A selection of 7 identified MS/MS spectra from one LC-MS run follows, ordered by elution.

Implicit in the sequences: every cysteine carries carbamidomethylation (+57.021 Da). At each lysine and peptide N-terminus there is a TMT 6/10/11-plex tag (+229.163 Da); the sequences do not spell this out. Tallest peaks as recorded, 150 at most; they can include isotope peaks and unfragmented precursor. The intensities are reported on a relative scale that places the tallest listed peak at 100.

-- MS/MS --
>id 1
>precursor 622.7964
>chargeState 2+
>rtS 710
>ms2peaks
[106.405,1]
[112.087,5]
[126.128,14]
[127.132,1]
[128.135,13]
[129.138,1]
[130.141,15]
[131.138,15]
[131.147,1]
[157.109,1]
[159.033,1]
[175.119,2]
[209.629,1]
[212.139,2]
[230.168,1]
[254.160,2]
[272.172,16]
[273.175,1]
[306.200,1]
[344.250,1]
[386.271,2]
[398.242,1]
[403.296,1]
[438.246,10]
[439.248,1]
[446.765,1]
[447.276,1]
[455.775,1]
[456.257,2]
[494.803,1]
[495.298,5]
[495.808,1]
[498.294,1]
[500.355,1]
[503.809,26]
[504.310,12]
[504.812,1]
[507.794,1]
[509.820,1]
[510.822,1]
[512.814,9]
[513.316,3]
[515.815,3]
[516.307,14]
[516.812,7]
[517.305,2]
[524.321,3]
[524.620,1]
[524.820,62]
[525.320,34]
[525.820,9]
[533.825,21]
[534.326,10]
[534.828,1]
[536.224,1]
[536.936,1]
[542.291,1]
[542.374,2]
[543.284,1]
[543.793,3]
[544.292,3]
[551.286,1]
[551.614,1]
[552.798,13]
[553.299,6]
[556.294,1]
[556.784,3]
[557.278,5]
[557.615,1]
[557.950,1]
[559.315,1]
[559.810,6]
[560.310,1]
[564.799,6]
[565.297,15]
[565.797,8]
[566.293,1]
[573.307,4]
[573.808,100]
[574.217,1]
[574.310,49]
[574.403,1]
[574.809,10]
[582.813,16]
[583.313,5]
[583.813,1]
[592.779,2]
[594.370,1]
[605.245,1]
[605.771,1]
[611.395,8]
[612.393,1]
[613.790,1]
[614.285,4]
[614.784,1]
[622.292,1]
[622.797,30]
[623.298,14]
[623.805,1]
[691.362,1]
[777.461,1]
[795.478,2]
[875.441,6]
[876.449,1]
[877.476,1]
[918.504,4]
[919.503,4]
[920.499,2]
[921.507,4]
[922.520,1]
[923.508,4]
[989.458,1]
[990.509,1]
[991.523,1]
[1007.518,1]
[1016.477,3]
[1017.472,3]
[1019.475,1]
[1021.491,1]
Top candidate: RRS(ph)PS(ph)PR
Estimated confidence: 99%
Peak annotations: y1 = 175.12 | y2 = 272.17 | y4 = 536.22 | b1 = 386.27 | b2 = 542.37 | y1-H2O = 157.11 | y2-H2O = 254.16 | y4-H3PO4 = 438.25 | y5-H3PO4 = 605.25 | b3-H3PO4 = 611.40 | b3-H2O = 691.36 | b5-H3PO4 = 875.44 | precursor-H3PO4(2+) = 573.81 | precursor-H2O(2+) = 613.79 | precursor-NH3(2+) = 614.29 | precursor(2+) = 622.80 | immonium R-NH3 = 112.09 | intact tag = 230.17 | reporter ion = 126.13 | reporter ion = 127.13 | reporter ion = 128.14 | reporter ion = 129.14 | reporter ion = 130.14 | reporter ion = 131.14 | reporter ion = 131.15 | y2+i = 273.18 | y4-H3PO4+i = 439.25 | precursor-H3PO4(2+)+i = 574.31 | precursor-H3PO4(2+)+2i = 574.81 | b3-H3PO4+i = 612.39 | precursor-NH3(2+)+i = 614.78 | precursor(2+)+i = 623.30 | precursor(2+)+2i = 623.81 | b5-H3PO4+i = 876.45

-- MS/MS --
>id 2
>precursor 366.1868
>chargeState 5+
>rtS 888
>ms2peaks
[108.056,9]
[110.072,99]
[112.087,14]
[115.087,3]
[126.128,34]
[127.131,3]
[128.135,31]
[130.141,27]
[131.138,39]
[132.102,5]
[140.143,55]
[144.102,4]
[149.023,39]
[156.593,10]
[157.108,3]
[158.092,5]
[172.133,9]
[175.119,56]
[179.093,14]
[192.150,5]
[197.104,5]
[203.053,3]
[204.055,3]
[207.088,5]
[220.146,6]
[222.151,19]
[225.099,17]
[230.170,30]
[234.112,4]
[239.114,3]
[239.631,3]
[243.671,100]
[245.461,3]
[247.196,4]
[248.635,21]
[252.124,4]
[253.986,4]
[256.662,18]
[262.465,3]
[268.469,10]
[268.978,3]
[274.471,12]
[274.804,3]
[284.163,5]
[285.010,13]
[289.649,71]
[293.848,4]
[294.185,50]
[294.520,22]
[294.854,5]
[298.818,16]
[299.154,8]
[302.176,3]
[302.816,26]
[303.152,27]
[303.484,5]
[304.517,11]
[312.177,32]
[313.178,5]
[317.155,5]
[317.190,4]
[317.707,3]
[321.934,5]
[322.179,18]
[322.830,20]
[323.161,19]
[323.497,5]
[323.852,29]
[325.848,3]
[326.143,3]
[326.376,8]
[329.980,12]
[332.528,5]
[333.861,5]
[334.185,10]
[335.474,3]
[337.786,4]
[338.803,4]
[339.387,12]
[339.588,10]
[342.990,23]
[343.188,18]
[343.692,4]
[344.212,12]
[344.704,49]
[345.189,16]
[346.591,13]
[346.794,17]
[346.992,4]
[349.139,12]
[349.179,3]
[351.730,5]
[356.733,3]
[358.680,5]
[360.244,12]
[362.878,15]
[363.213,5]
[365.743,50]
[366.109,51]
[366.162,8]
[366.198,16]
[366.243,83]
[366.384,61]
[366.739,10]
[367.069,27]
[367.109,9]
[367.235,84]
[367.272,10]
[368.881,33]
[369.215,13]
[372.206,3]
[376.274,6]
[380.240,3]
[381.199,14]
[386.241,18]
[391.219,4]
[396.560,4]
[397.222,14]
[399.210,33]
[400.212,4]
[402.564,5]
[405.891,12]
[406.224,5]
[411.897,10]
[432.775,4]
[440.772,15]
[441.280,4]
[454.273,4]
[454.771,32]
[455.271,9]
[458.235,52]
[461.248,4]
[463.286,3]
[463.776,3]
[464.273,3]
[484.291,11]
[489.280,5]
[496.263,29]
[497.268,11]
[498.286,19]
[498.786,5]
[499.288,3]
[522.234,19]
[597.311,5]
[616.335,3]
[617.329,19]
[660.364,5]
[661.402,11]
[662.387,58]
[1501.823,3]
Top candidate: DKS(ph)HSHTPSHR
Estimated confidence: 90%
Could also be: DKSHS(ph)HTPSHR (confidence 5%)
Peak annotations, taking the likeliest candidate: y1 = 175.12 | y2 = 312.18 | y2(2+) = 156.59 | y3 = 399.21 | y4 = 496.26 | y4(2+) = 248.64 | y5 = 597.31 | y6(3+) = 245.46 | y7(3+) = 274.47 | b2(2+) = 351.73 | y1-H2O = 157.11 | y1-NH3 = 158.09 | y3-H2O = 381.20 | y4-H2O(2+) = 239.63 | y6-H2O(2+) = 358.68 | b3-H3PO4(2+) = 386.24 | b4-H3PO4(2+) = 454.77 | b5-H3PO4(2+) = 498.29 | precursor-H3PO4(5+) = 346.59 | immonium H = 110.07 | immonium R-NH3 = 112.09 | intact tag = 230.17 | reporter ion = 126.13 | reporter ion = 127.13 | reporter ion = 128.14 | reporter ion = 130.14 | reporter ion = 131.14 | y7(3+)+i = 274.80 | y2+i = 313.18 | precursor-H3PO4(5+)+i = 346.79 | precursor-H3PO4(5+)+2i = 346.99 | y3+i = 400.21 | b4-H3PO4(2+)+i = 455.27 | y4+i = 497.27 | b5-H3PO4(2+)+i = 498.79 | b5-H3PO4(2+)+2i = 499.29

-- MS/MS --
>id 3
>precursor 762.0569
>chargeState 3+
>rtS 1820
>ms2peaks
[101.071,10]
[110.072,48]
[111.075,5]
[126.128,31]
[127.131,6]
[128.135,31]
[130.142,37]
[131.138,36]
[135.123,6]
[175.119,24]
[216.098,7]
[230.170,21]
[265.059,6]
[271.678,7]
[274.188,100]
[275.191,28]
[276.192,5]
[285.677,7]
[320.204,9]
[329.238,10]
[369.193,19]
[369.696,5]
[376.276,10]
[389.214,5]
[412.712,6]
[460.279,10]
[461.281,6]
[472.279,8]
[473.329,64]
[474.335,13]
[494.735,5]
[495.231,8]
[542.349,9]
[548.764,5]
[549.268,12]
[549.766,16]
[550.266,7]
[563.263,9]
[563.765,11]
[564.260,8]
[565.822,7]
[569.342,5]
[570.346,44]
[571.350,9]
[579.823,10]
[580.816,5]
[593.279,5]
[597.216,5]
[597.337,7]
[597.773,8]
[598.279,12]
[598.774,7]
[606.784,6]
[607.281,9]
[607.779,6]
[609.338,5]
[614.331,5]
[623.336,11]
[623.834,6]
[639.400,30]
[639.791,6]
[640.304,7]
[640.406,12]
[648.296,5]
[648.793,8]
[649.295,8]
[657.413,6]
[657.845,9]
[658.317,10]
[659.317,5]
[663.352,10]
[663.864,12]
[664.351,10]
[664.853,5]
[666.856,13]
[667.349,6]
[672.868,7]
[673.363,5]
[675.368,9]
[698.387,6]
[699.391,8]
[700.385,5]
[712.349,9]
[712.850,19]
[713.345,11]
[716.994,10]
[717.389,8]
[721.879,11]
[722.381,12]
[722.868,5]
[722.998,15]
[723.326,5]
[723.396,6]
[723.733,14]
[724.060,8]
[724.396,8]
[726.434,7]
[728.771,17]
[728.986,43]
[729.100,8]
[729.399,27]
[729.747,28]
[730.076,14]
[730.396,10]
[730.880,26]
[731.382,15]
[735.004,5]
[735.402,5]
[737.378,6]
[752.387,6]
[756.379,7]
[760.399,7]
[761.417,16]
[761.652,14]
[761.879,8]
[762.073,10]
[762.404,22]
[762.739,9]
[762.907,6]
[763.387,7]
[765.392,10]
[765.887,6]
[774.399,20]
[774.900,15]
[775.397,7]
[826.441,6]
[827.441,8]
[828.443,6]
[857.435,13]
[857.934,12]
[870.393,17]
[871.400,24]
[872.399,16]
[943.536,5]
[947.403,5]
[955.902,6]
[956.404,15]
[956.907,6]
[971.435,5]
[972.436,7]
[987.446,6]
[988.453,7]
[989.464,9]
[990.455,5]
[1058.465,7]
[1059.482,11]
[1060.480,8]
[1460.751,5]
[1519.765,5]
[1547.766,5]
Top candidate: RETVVESQSSQSPS(ph)PK
Estimated confidence: 99%
Peak annotations: y1 = 376.28 | y2 = 473.33 | y4 = 737.38 | y4(2+) = 369.19 | y5(2+) = 412.71 | y8(2+) = 563.77 | b6 = 943.54 | b6(2+) = 472.28 | b8(2+) = 579.82 | b9(2+) = 623.34 | b10(2+) = 666.86 | b11 = 1460.75 | b11(2+) = 730.88 | b12 = 1547.77 | b12(2+) = 774.40 | y3-H3PO4 = 542.35 | y3-H3PO4(2+) = 271.68 | y4-H3PO4 = 639.40 | y4-H3PO4(2+) = 320.20 | y5-H3PO4 = 726.43 | b9-H2O(2+) = 614.33 | b10-H2O(2+) = 657.85 | b11-H2O(2+) = 721.88 | b11-NH3(2+) = 722.38 | b12-H2O(2+) = 765.39 | b14-H3PO4(2+) = 857.44 | precursor-H3PO4(3+) = 729.40 | precursor-NH3(3+) = 756.38 | immonium Q = 101.07 | intact tag = 230.17 | reporter ion = 126.13 | reporter ion = 127.13 | reporter ion = 128.14 | reporter ion = 130.14 | reporter ion = 131.14 | y4(2+)+i = 369.70 | y2+i = 474.34 | b9(2+)+i = 623.83 | y4-H3PO4+i = 640.41 | b11(2+)+i = 731.38 | b12-H2O(2+)+i = 765.89 | b12(2+)+i = 774.90 | b12(2+)+2i = 775.40 | b14-H3PO4(2+)+i = 857.93

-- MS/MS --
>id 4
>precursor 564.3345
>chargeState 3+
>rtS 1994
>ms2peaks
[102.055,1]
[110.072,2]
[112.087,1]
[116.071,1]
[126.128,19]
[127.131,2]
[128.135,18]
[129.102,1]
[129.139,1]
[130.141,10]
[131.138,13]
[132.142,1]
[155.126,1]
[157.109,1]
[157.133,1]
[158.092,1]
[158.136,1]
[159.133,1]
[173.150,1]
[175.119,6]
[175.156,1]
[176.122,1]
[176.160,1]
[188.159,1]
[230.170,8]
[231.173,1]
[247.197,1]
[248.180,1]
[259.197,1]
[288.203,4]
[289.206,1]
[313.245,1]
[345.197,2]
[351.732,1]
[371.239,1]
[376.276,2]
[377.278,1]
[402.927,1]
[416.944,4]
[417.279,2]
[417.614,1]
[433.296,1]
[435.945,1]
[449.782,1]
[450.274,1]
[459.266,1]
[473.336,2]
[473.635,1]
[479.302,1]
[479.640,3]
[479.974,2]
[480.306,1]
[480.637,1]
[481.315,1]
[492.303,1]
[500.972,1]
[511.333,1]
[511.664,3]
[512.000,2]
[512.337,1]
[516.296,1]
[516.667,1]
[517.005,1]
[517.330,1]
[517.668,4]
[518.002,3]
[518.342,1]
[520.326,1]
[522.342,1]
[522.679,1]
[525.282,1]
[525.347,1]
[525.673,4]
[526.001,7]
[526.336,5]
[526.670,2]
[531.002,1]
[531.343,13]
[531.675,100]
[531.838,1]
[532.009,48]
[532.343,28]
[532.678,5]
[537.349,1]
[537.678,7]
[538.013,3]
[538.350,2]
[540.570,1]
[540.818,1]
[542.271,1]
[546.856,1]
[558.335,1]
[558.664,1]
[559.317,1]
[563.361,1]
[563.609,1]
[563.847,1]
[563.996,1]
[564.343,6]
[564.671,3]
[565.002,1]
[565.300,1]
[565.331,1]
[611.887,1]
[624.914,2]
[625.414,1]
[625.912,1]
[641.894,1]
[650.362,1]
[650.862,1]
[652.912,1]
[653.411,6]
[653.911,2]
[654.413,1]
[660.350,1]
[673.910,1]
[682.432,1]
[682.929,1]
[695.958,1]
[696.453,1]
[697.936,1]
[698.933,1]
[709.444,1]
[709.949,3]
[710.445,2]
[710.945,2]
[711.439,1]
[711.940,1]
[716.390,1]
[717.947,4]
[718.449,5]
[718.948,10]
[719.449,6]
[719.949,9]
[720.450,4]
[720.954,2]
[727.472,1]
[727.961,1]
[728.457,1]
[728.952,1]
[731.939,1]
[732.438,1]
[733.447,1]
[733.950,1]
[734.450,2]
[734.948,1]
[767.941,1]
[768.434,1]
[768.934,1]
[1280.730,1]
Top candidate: DKYKT(ph)LR
Estimated confidence: 90%
Peak annotations: y1 = 175.12 | y2 = 288.20 | y6(2+) = 673.91 | b1 = 345.20 | b2(2+) = 351.73 | b4(2+) = 611.89 | y1-H2O = 157.11 | y1-NH3 = 158.09 | y3-H3PO4 = 371.24 | y6-H3PO4(2+) = 624.91 | b5-H3PO4(2+) = 653.41 | b6-H3PO4(2+) = 709.95 | precursor-H3PO4(3+) = 531.68 | precursor-H2O(3+) = 558.34 | immonium R-NH3 = 112.09 | intact tag = 230.17 | reporter ion = 126.13 | reporter ion = 127.13 | reporter ion = 128.14 | reporter ion = 129.14 | reporter ion = 130.14 | reporter ion = 131.14 | reporter ion+i = 132.14 | y1+i = 176.12 | intact tag+i = 231.17 | y2+i = 289.21 | precursor-H3PO4(3+)+i = 532.01 | precursor-H3PO4(3+)+2i = 532.34 | precursor-H3PO4(3+)+3i = 532.68 | precursor-H2O(3+)+i = 558.66 | y6-H3PO4(2+)+i = 625.41 | y6-H3PO4(2+)+2i = 625.91 | b5-H3PO4(2+)+i = 653.91 | b5-H3PO4(2+)+2i = 654.41 | b6-H3PO4(2+)+i = 710.45 | b6-H3PO4(2+)+2i = 710.95

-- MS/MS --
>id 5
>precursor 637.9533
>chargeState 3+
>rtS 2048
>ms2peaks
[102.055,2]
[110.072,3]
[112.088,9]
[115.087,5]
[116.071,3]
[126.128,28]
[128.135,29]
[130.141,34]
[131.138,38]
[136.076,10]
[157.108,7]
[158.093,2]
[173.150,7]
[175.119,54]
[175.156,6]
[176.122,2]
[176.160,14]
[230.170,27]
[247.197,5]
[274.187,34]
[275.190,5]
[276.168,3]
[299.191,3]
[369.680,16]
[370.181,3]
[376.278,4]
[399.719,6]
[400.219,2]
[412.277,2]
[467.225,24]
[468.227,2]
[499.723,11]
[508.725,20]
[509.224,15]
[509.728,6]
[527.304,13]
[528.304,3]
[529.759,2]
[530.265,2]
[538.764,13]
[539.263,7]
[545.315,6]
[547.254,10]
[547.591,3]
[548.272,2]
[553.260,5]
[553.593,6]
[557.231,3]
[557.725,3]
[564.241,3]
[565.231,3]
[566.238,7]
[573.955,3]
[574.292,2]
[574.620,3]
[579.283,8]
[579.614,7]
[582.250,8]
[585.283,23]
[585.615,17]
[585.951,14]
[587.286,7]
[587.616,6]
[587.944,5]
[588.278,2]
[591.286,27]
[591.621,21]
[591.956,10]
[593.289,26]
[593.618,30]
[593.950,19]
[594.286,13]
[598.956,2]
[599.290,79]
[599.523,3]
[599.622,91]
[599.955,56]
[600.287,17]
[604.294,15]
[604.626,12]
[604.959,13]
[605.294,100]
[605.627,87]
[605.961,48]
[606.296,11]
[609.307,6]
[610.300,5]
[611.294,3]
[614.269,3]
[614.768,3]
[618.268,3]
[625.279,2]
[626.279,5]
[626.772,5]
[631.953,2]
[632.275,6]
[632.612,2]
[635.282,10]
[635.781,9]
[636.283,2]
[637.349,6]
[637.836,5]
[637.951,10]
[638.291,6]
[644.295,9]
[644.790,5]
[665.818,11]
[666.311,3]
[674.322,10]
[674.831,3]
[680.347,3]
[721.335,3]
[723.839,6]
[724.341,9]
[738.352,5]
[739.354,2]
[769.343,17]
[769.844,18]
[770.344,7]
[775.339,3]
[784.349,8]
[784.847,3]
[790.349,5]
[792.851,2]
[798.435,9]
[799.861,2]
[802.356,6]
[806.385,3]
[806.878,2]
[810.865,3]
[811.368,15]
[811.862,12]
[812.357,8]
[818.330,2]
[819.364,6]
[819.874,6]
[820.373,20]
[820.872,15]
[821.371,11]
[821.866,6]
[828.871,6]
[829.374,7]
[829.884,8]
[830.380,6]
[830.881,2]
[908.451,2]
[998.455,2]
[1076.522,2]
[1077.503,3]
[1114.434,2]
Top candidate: S(ph)IDRDYDRDYER
Estimated confidence: 99%
Peak annotations: y1 = 175.12 | y3 = 467.23 | y4 = 582.25 | y5 = 738.35 | y5(2+) = 369.68 | y7(2+) = 508.73 | y8(2+) = 566.24 | y9(2+) = 644.30 | b3 = 625.28 | y1-H2O = 157.11 | y1-NH3 = 158.09 | y4-H2O = 564.24 | y7-H2O(2+) = 499.72 | y8-NH3 = 1114.43 | y8-H2O(2+) = 557.23 | y8-NH3(2+) = 557.73 | y9-H2O(2+) = 635.28 | b2-H3PO4 = 412.28 | b3-H3PO4 = 527.30 | b5-H3PO4 = 798.44 | b5-H3PO4(2+) = 399.72 | b7-H3PO4 = 1076.52 | b7-H3PO4(2+) = 538.76 | b9-H3PO4(2+) = 674.32 | b11-H3PO4(2+) = 820.37 | precursor-H3PO4(3+) = 605.29 | precursor-H2O(3+) = 631.95 | precursor-NH3(3+) = 632.28 | precursor(3+) = 637.95 | immonium E = 102.06 | immonium R-NH3 = 112.09 | immonium Y = 136.08 | intact tag = 230.17 | reporter ion = 126.13 | reporter ion = 128.14 | reporter ion = 130.14 | reporter ion = 131.14 | y1+i = 176.12 | y5(2+)+i = 370.18 | b5-H3PO4(2+)+i = 400.22 | y3+i = 468.23 | y7(2+)+i = 509.22 | y7(2+)+2i = 509.73 | b3-H3PO4+i = 528.30 | b7-H3PO4(2+)+i = 539.26 | precursor-H3PO4(3+)+i = 605.63 | precursor-H3PO4(3+)+2i = 605.96 | precursor-H3PO4(3+)+3i = 606.30 | precursor-NH3(3+)+i = 632.61 | y9-H2O(2+)+i = 635.78 | y9-H2O(2+)+2i = 636.28 | precursor(3+)+i = 638.29 | y5+i = 739.35 | b11-H3PO4(2+)+i = 820.87 | b11-H3PO4(2+)+2i = 821.37 | b11-H3PO4(2+)+3i = 821.87

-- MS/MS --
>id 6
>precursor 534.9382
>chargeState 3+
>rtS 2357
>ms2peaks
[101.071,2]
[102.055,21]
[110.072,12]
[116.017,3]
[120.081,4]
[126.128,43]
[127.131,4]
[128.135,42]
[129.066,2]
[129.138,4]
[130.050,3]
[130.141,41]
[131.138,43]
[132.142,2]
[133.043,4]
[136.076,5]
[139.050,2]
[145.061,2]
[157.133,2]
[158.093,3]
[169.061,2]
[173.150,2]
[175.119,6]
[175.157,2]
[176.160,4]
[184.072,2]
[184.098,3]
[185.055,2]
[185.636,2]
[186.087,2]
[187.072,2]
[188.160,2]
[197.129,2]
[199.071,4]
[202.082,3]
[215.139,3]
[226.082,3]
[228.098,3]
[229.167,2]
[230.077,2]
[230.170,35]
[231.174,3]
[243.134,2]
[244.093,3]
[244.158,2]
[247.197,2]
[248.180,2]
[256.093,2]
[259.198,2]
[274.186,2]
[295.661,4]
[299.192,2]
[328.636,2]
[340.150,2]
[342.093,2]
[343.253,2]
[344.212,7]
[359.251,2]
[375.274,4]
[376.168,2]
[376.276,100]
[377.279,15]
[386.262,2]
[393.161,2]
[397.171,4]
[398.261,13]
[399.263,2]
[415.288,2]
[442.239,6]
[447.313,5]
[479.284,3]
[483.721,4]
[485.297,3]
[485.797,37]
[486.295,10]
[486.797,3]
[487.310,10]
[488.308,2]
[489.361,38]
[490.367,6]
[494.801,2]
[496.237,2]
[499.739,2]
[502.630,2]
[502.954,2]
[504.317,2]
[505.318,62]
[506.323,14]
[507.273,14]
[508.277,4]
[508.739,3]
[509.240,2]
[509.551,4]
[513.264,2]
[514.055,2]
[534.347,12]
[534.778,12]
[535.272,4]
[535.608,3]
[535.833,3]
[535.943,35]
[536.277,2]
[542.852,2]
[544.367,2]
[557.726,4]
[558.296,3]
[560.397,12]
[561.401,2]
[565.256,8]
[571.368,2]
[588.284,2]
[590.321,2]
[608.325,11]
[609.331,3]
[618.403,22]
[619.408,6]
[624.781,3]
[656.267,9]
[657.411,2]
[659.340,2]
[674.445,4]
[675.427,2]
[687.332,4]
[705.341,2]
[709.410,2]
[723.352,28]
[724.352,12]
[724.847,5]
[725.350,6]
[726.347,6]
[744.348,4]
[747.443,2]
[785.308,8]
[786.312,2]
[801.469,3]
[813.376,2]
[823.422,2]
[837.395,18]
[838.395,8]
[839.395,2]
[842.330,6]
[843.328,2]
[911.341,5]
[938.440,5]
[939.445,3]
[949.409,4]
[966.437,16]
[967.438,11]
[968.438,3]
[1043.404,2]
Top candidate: S(ph)VCEGSNALK
Estimated confidence: 99%
Peak annotations: y1 = 376.28 | y2 = 489.36 | y3 = 560.40 | y4 = 674.45 | b1 = 397.17 | b2 = 496.24 | b3 = 656.27 | b4 = 785.31 | b5 = 842.33 | b7 = 1043.40 | y1-NH3 = 359.25 | y4-NH3 = 657.41 | y6-NH3 = 801.47 | b2-H3PO4 = 398.26 | b3-H3PO4 = 558.30 | b4-H3PO4 = 687.33 | b5-H3PO4 = 744.35 | immonium E = 102.06 | immonium C(cam) = 133.04 | intact tag = 230.17 | reporter ion = 126.13 | reporter ion = 127.13 | reporter ion = 128.14 | reporter ion = 129.14 | reporter ion = 130.14 | reporter ion = 131.14 | reporter ion+i = 132.14 | intact tag+i = 231.17 | y1+i = 377.28 | b2-H3PO4+i = 399.26 | y2+i = 490.37 | y3+i = 561.40 | b4+i = 786.31 | b5+i = 843.33

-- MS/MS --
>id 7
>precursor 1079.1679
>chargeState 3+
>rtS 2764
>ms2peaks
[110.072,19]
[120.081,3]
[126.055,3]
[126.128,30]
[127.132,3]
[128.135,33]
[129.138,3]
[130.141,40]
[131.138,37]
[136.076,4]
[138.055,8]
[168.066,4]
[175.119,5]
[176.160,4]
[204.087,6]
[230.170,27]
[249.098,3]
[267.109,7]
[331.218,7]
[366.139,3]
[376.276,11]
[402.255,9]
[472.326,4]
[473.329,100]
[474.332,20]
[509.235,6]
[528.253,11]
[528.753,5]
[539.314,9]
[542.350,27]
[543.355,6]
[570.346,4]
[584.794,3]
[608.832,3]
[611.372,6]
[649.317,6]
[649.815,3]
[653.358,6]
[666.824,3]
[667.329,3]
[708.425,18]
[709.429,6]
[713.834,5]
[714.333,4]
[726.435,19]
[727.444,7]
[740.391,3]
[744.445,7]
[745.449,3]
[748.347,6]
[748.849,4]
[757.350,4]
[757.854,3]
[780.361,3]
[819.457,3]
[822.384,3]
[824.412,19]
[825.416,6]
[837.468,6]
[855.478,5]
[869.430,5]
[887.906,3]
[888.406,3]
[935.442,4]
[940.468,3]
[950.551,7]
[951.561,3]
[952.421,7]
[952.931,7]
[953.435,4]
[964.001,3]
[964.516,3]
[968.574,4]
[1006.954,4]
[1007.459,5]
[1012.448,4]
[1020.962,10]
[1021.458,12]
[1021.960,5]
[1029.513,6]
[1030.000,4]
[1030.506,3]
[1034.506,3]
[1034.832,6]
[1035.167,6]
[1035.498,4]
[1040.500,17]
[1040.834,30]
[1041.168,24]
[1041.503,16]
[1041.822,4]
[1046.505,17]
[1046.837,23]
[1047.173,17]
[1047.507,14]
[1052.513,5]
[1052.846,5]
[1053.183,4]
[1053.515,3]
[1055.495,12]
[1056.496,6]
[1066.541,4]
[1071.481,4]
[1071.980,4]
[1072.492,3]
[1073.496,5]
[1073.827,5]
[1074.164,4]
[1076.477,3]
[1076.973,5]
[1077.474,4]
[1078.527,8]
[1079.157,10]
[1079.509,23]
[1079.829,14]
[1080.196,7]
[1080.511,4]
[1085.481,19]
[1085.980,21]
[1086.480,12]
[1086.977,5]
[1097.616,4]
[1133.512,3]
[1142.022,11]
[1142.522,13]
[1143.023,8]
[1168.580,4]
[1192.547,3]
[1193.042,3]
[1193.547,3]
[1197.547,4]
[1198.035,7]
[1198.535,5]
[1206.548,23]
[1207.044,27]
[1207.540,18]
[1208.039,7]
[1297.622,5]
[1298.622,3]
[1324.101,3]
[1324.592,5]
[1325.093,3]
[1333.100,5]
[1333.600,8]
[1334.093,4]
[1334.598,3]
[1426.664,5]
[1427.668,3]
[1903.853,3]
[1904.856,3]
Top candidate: TAHNSEADLEESFNEHELEPSS(ph)PK
Estimated confidence: 98%
Peak annotations: y1 = 376.28 | y2 = 473.33 | y5 = 824.41 | y7 = 1066.54 | y9(2+) = 666.82 | b1 = 331.22 | b2 = 402.26 | b3 = 539.31 | b4 = 653.36 | b5 = 740.39 | b6 = 869.43 | b7 = 940.47 | b8 = 1055.50 | b8(2+) = 528.25 | b9 = 1168.58 | b9(2+) = 584.79 | b10 = 1297.62 | b10(2+) = 649.32 | b11 = 1426.66 | b11(2+) = 713.83 | b12(2+) = 757.35 | b14(2+) = 887.91 | b15 = 1903.85 | b15(2+) = 952.42 | b16(2+) = 1020.96 | b17(2+) = 1085.48 | b18(2+) = 1142.02 | b19(2+) = 1206.55 | y3-H3PO4 = 542.35 | y5-H3PO4 = 726.44 | y6-H3PO4 = 855.48 | y6-H2O = 935.44 | b12-H2O(2+) = 748.35 | b16-NH3(2+) = 1012.45 | b17-H2O(2+) = 1076.48 | b17-NH3(2+) = 1076.97 | b19-H2O(2+) = 1197.55 | b19-NH3(2+) = 1198.04 | b22-H3PO4(2+) = 1333.10 | precursor-H3PO4(3+) = 1046.51 | precursor-NH3(3+) = 1073.50 | int EH-H2O = 249.10 | int EH = 267.11 | int EHEL = 509.24 | immonium H = 110.07 | immonium F = 120.08 | intact tag = 230.17 | reporter ion = 126.13 | reporter ion = 127.13 | reporter ion = 128.14 | reporter ion = 129.14 | reporter ion = 130.14 | reporter ion = 131.14 | y2+i = 474.33 | b8(2+)+i = 528.75 | y3-H3PO4+i = 543.36 | b10(2+)+i = 649.82 | y9(2+)+i = 667.33 | b11(2+)+i = 714.33 | y5-H3PO4+i = 727.44 | b12-H2O(2+)+i = 748.85 | b12(2+)+i = 757.85 | y5+i = 825.42 | b14(2+)+i = 888.41 | b15(2+)+i = 952.93 | b15(2+)+2i = 953.44 | b16(2+)+i = 1021.46 | b16(2+)+2i = 1021.96 | precursor-H3PO4(3+)+i = 1046.84 | precursor-H3PO4(3+)+2i = 1047.17 | precursor-H3PO4(3+)+3i = 1047.51 | b8+i = 1056.50 | precursor-NH3(3+)+i = 1073.83 | precursor-NH3(3+)+2i = 1074.16 | b17-NH3(2+)+i = 1077.47 | b17(2+)+i = 1085.98 | b17(2+)+2i = 1086.48 | b17(2+)+3i = 1086.98 | b18(2+)+i = 1142.52 | b18(2+)+2i = 1143.02 | b19-NH3(2+)+i = 1198.54 | b19(2+)+i = 1207.04 | b19(2+)+2i = 1207.54 | b19(2+)+3i = 1208.04 | b10+i = 1298.62 | b22-H3PO4(2+)+i = 1333.60 | b22-H3PO4(2+)+2i = 1334.09 | b22-H3PO4(2+)+3i = 1334.60 | b11+i = 1427.67 | b15+i = 1904.86

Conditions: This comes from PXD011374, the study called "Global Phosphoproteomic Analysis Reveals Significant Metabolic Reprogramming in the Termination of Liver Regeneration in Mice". Sample organism: Mus musculus. Sample details: material: liver; extract: phosphopeptides (IMAC enrichment). Peptides were generated by digestion with trypsin. Note that the data were acquired on Q Exactive Plus with HCD fragmentation.